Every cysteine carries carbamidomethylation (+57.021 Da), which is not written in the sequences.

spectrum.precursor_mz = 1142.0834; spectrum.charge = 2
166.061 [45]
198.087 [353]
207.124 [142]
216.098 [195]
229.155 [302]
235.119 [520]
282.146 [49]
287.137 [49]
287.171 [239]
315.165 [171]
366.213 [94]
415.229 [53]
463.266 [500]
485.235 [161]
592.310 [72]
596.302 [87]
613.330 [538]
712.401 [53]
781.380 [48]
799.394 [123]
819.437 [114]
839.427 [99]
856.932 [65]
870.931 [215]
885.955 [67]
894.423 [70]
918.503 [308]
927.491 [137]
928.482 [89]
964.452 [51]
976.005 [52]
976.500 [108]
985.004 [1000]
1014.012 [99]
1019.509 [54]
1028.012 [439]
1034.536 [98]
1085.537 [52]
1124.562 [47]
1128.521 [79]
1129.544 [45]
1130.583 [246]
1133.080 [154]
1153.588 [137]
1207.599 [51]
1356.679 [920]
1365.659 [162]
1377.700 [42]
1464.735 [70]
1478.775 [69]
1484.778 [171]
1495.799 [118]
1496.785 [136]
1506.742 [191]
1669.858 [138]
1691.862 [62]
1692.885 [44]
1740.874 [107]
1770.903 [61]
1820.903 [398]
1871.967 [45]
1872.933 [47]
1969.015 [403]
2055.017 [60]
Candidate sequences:
1) GSAVPTTGQKPEPDVGGLEPHPI, probability 99%
Modifications: none | Molecular formula: C100H159N27O34 | Share of listed intensity explained: 82% | Measured neutral mass: 2282.152 Da
Peak annotations:
ion	m/z
y19++	985.004
y13	1356.679
PTTGQK internal	613.330
PH internal	235.119
y4	463.266
b21++	1028.012
y19	1969.015
b19	1820.903
b3-H2O	198.087
y9	918.503
y2	229.155
y11	1130.583
a4	287.171
b3	216.098
b4	315.165
y14	1484.778
b14	1365.659
PTTGQ internal	485.235
precursor-H2O++	1133.080
PH-CO internal	207.124
y16	1669.858
b10	927.491
b12	1153.588
b9	799.394
y8	819.437
y19-NH3++	976.500
y20++	1034.536
y3	366.213
b7-H2O	596.302
y5	592.310
b15	1464.735
y17++	885.955
b18	1691.862
y17	1770.903
b21	2055.017
TGQK internal	415.229
y19-H2O++	976.005
TGQ internal	287.137
b9-H2O	781.380
y18	1871.967

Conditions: Sample: Methylocystis hydrogenophila. Proteolysis was carried out with trypsin. The peptides were measured on Q Exactive.